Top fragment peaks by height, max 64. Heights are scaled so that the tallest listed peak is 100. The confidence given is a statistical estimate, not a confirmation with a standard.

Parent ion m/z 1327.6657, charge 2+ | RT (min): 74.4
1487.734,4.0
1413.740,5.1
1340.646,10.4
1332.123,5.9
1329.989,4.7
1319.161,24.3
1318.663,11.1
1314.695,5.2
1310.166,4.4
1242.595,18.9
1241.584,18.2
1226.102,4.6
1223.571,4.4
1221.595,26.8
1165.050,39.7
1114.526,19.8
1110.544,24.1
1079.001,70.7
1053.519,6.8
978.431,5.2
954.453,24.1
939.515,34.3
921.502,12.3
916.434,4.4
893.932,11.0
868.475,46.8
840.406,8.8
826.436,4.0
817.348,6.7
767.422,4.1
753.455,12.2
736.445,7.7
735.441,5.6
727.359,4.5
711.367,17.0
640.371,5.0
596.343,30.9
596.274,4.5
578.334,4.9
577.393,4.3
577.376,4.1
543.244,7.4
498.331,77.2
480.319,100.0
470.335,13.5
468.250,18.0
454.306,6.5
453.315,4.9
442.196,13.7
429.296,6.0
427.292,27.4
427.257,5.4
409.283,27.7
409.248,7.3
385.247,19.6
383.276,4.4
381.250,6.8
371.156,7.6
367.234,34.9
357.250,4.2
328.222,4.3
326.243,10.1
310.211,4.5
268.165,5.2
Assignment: no confident match
Neutral mass: 2653.317 Da

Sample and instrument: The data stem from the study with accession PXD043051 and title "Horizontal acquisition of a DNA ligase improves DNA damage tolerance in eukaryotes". The sample was sourced from Adineta vaga. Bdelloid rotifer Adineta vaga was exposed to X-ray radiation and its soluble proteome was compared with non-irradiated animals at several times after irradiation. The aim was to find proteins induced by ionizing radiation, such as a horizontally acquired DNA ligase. The protein sample was treated with trypsin for digestion. Source instrument: timsTOF Pro.